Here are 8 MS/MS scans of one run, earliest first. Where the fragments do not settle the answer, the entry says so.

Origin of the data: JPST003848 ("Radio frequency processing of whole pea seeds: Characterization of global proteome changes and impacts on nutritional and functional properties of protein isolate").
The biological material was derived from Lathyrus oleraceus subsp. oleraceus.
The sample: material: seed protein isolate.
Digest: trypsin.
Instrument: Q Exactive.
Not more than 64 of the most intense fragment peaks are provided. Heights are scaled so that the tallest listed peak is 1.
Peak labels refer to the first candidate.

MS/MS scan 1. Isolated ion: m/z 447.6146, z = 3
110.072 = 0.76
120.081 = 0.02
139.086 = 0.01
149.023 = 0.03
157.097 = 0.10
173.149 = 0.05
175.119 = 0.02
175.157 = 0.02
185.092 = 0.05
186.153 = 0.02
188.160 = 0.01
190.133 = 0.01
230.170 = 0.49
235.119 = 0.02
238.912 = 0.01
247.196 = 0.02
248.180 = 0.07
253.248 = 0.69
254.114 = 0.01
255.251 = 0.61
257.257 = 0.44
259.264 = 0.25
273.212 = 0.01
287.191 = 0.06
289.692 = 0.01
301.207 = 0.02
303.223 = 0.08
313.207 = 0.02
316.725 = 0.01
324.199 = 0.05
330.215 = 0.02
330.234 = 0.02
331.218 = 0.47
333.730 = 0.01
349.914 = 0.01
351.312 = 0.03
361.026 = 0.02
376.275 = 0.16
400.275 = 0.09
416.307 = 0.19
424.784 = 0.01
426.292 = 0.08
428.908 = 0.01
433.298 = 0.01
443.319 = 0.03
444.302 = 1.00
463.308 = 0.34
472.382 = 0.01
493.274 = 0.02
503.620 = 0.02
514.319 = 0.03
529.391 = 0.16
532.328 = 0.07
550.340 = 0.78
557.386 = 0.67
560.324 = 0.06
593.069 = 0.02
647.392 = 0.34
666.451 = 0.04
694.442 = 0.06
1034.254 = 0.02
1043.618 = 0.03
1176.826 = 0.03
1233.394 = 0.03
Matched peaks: 376.275 y1 | 463.308 y2 | 550.340 y3 | 647.392 y4 | 324.199 y4²⁺ | 331.218 b1 | 444.302 b2 | 557.386 b3 | 694.442 b4 | 532.328 y3-H2O | 426.292 b2-H2O | 303.223 a1 | 416.307 a2 | 529.391 a3 | 666.451 a4 | 157.097 PS-CO internal | 185.092 PS internal | 235.119 HP internal | 110.072 imm H | 230.170 intact tag
What it could be:
1) (tmt)-TLLHPSSK(tmt), probability 99%

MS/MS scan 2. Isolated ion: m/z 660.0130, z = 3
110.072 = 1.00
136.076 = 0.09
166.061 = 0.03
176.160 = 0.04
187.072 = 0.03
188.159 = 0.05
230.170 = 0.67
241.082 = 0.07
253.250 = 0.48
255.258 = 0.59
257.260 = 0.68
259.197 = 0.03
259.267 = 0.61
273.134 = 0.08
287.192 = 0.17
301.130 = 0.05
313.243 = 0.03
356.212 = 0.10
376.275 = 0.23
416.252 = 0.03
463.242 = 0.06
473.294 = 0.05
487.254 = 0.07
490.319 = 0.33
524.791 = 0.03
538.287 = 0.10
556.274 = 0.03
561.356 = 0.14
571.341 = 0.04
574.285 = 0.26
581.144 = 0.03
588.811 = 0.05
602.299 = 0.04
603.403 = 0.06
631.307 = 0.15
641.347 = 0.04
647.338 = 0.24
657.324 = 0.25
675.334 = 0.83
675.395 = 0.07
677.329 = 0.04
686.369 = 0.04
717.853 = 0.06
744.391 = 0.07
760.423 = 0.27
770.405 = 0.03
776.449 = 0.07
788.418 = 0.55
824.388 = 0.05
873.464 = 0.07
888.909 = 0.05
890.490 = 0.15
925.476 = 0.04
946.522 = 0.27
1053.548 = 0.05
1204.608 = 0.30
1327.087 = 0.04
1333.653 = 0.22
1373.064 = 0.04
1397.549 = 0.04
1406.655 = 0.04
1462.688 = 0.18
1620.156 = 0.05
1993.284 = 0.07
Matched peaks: 376.275 y1 | 490.319 y2 | 561.356 y3 | 675.395 y4 | 776.449 y5 | 890.490 y6 | 1053.548 y7 | 287.192 b1 | 356.212 b2 | 487.254 b3 | 574.285 b4 | 675.334 b5 | 788.418 b6 | 925.476 b7 | 463.242 b7²⁺ | 473.294 y2-NH3 | 873.464 y6-NH3 | 556.274 b4-H2O | 657.324 b5-H2O | 770.405 b6-H2O | 259.197 a1 | 647.338 a5 | 760.423 a6 | 273.134 HY-CO internal | 301.130 HY internal | 110.072 imm H | 136.076 imm Y | 230.170 intact tag
What it could be:
1) (tmt)-GS(-h2o)MSTIHYNTNANK(tmt), probability 85%
2) (tmt)-GSMS(-h2o)TIHYNTNANK(tmt), probability 5%
The doubt is over which residue is modified.

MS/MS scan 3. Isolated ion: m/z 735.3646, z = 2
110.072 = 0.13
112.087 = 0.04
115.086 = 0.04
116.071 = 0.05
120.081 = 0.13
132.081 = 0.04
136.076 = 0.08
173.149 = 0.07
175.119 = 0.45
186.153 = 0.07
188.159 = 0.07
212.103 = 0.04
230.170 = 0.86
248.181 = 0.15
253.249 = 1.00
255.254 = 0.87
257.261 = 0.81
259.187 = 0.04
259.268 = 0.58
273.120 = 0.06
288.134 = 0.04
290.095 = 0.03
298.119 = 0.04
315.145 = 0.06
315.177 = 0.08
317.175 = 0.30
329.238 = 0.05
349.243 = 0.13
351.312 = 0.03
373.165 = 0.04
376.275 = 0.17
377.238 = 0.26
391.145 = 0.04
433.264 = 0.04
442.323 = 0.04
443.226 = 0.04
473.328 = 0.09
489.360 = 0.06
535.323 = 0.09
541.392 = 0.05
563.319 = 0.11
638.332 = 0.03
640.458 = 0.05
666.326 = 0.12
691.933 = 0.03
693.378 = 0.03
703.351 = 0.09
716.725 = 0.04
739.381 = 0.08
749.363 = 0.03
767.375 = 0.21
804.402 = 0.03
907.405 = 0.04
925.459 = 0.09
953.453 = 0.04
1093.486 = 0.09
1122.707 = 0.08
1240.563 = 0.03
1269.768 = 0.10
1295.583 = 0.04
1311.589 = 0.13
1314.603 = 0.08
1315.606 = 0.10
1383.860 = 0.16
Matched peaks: 175.119 y1 | 703.351 y5 | 804.402 y6 | 907.405 y7 | 1093.486 y8 | 377.238 b1 | 563.319 b2 | 666.326 b3 | 767.375 b4 | 953.453 b5 | 273.120 y2-NH3 | 749.363 b4-H2O | 349.243 a1 | 535.323 a2 | 638.332 a3 | 739.381 a4 | 925.459 a5 | 391.145 WCT internal | 112.087 imm R-NH3 | 120.081 imm F | 230.170 intact tag
What it could be:
1) [+229.1629]-FWCTWQVDR, probability 85%

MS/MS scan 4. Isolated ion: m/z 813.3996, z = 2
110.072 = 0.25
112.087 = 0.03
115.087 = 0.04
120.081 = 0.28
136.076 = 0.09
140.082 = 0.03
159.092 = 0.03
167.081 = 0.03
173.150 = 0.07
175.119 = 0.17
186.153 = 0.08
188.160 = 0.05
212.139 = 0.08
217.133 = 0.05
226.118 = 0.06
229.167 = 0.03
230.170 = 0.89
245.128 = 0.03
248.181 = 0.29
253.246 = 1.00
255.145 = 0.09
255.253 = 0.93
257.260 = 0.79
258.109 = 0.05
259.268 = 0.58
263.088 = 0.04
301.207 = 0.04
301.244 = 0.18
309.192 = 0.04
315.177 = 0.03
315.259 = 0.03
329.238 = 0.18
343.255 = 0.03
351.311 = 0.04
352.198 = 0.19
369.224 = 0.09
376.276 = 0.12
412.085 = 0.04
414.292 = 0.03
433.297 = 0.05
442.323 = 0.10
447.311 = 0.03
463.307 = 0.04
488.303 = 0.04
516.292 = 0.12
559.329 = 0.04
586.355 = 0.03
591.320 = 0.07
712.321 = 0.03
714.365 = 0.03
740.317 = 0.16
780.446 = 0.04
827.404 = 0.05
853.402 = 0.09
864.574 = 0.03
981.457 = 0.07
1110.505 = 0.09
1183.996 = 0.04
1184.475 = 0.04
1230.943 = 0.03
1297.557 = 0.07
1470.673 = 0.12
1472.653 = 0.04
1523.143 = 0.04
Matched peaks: 175.119 y1 | 369.224 y3 | 516.292 y4 | 1184.475 y9 | 1297.557 y10 | 329.238 b1 | 442.323 b2 | 591.320 b3 | 740.317 b4 | 853.402 b5 | 981.457 b6 | 1110.505 b7 | 255.145 y2-NH3 | 352.198 y3-NH3 | 301.244 a1 | 712.321 a4 | 412.085 IC[+45.9877]C[+45.9877] internal | 112.087 imm R-NH3 | 120.081 imm F | 230.170 intact tag
What it could be:
1) [+229.1629]-VIC[+45.9877]C[+45.9877]LQEFPPR, probability 90%

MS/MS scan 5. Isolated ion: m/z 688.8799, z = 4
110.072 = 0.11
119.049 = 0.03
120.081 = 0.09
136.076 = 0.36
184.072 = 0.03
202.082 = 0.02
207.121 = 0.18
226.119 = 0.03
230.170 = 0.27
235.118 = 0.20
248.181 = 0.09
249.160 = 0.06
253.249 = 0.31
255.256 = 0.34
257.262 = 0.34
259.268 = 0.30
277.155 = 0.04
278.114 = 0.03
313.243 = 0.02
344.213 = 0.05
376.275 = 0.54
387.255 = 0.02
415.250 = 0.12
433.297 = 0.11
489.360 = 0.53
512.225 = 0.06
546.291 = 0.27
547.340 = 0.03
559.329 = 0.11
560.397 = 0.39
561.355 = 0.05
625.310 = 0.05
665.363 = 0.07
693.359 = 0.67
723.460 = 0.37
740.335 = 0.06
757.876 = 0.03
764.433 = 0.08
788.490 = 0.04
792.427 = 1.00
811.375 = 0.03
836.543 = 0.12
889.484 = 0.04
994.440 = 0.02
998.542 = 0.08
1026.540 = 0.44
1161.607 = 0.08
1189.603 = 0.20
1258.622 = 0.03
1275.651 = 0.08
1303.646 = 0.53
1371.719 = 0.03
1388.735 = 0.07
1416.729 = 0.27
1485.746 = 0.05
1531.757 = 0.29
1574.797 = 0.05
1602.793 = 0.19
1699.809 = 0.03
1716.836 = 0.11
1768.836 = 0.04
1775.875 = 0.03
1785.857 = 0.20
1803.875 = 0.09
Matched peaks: 376.275 y1 | 489.360 y2 | 560.397 y3 | 723.460 y4 | 836.543 y5 | 344.213 b1 | 415.250 b2 | 546.291 b3 | 693.359 b4 | 792.427 b5 | 889.484 b6 | 1026.540 b7 | 1189.603 b8 | 1303.646 b9 | 1416.729 b10 | 1531.757 b11 | 1602.793 b12 | 1716.836 b13 | 1803.875 b14 | 757.876 b11-NH3²⁺ | 1699.809 b13-NH3 | 1785.857 b14-H2O | 387.255 a2 | 665.363 a4 | 764.433 a5 | 998.542 a7 | 1161.607 a8 | 1275.651 a9 | 1388.735 a10 | 1574.797 a12 | 1775.875 a14 | 184.072 NS-H2O internal | 202.082 NS internal | 235.118 PH internal | 249.160 IY-CO internal | 277.155 IY internal | 278.114 YN internal | 512.225 PHYN internal | 625.310 PHYNL internal | 740.335 PHYNLN(deam) internal | 110.072 imm H | 120.081 imm F | 136.076 imm Y | 230.170 intact tag
What it could be:
1) (tmt)-NAMFVPHYNLN(deam)ANSIIYALK(tmt), probability 95%

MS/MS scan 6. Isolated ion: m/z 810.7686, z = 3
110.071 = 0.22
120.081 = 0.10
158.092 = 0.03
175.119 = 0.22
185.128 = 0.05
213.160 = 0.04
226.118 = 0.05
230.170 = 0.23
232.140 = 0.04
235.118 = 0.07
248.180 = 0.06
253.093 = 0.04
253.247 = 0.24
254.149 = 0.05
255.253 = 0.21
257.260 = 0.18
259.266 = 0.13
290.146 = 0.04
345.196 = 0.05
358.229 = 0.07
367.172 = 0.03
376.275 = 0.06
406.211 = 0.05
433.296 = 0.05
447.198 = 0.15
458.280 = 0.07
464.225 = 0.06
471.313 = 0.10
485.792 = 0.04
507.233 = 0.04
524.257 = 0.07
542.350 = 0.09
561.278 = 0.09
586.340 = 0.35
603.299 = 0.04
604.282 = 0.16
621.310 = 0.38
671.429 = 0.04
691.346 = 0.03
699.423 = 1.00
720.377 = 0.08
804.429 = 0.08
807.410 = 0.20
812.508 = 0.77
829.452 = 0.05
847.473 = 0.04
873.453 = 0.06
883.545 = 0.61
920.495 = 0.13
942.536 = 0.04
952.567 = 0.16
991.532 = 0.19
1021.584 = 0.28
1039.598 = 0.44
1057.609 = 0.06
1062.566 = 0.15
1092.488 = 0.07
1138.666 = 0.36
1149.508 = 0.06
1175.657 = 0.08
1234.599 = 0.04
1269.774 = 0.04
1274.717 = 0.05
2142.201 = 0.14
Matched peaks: 175.119 y1 | 232.140 y2 | 829.452 y9 | 942.536 y10 | 358.229 b1 | 471.313 b2 | 542.350 b3 | 691.346 b4 | 804.429 b5 | 158.092 y1-NH3 | 110.071 imm H | 230.170 intact tag
What it could be:
1) [+229.1629]-QIAC[+45.9877]IC[+45.9877]HGLLILAAAGVVEGR isolated at M+2, probability 75%

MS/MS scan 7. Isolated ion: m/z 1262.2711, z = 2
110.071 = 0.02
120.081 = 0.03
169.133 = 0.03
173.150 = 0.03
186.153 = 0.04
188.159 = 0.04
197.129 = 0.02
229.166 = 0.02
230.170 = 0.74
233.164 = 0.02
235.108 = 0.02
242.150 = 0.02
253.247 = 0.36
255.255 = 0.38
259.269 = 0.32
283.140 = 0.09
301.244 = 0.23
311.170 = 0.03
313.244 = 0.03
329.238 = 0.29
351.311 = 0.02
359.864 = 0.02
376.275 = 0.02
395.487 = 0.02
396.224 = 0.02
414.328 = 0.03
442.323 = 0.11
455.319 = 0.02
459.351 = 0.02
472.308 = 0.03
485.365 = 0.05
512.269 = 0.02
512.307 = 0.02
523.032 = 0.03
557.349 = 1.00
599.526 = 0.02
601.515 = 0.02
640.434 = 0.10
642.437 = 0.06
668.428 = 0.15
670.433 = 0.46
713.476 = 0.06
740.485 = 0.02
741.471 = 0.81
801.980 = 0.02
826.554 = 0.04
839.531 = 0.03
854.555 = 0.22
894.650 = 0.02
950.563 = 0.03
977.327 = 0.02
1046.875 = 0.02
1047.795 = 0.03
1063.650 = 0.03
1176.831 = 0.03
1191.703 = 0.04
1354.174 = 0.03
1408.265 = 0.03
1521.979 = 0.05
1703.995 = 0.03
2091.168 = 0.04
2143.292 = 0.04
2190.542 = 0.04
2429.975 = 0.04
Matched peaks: 329.238 b1 | 442.323 b2 | 557.349 b3 | 670.433 b4 | 741.471 b5 | 854.555 b6 | 1521.979 b10 | 301.244 a1 | 414.328 a2 | 642.437 a4 | 713.476 a5 | 826.554 a6 | 169.133 PV-CO internal | 197.129 PV internal | 235.108 SF internal | 242.150 QL internal | 283.140 PGQ internal | 311.170 PVN internal | 396.224 PGQL internal | 455.319 K(tmt)P internal | 472.308 NK(tmt) internal | 668.428 PVNK(tmt) internal | 120.081 imm F | 230.170 intact tag
What it could be:
1) (tmt)-VLDLAIPVNK(tmt)PGQLQSFLL, probability 75%

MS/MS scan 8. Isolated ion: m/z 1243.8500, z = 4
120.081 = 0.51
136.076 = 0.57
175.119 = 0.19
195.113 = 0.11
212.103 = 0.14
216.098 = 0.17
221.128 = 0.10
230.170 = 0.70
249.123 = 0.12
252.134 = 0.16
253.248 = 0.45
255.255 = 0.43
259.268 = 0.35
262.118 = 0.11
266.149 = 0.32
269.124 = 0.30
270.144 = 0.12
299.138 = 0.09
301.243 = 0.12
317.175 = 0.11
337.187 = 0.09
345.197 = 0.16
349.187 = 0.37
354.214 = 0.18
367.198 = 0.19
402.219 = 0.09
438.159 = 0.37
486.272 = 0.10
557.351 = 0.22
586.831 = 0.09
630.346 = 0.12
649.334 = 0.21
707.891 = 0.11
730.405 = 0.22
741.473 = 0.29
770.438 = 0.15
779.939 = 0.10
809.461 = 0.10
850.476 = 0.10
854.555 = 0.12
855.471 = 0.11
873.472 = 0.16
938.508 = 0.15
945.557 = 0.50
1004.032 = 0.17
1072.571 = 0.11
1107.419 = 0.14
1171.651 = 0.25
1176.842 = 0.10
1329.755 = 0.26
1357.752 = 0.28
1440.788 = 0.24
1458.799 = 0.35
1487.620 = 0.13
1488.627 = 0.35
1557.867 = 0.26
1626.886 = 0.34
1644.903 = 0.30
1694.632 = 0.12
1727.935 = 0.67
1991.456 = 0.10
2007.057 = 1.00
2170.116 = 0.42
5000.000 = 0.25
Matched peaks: 175.119 y1 | 438.159 y3 | 1487.620 y12 | 345.197 b1 | 402.219 b2 | 945.557 b4 | 1171.651 b6 | 1357.752 b8 | 1458.799 b9 | 1557.867 b10 | 1644.903 b11 | 873.472 b12²⁺ | 2007.057 b14 | 1004.032 b14²⁺ | 2170.116 b15 | 1440.788 b9-H2O | 770.438 b10-H2O²⁺ | 1626.886 b11-H2O | 1727.935 b12-H2O | 1329.755 a8 | 195.113 PP internal | 212.103 PN internal | 216.098 NT internal | 221.128 TF-CO internal | 249.123 TF internal | 252.134 PAT-H2O internal | 262.118 FN internal | 266.149 PPA internal | 269.124 PNG internal | 270.144 PAT internal | 367.198 PPAT internal | 120.081 imm F | 136.076 imm Y | 230.170 intact tag | 1488.627 y12 13C
What it could be:
1) [+229.1629]-DGWK[+229.1629]PESVTVSTFNYPPATFYYNTFIPNGIWYGFDNC[+45.9877]R isolated at M+1, probability 80%
2) [+229.1629]-DGWK[+229.1629]PESVTVSTFNYPPATFYYN[+0.9840]TFIPNGIWYGFDNC[+45.9877]R, probability 5%
Either deamidation, or the instrument picked a heavier isotope.